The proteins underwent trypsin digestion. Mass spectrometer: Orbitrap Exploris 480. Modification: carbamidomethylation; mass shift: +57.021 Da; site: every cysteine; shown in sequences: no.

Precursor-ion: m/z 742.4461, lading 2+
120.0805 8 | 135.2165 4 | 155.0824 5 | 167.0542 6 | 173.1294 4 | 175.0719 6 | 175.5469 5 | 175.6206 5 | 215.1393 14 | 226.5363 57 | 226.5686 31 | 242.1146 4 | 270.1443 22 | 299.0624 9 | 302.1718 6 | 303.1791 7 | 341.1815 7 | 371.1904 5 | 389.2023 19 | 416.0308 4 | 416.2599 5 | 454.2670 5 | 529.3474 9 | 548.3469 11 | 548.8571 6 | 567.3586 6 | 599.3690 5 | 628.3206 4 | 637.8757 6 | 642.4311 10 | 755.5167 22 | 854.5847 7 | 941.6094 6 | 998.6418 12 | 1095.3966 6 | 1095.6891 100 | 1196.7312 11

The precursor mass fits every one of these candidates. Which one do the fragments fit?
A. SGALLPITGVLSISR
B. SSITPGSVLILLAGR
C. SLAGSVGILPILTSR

B

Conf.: near certain
Identified fragments: int PG at 155.0824, b(2) at 175.0719, int IT at 215.1393, int PGS at 242.1146, b(3)-H2O at 270.1443, int SIT at 302.1718, y(3) at 303.1791, int PGSV at 341.1815, b(4)-H2O at 371.1904, b(4) at 389.2023, y(4) at 416.2599, int PGSVL at 454.2670, y(5) at 529.3474, y(11)^2 at 548.3469, y(6) at 642.4311, y(7) at 755.5167, y(8) at 854.5847, y(9) at 941.6094, y(10) at 998.6418, y(11) at 1095.6891, y(12) at 1196.7312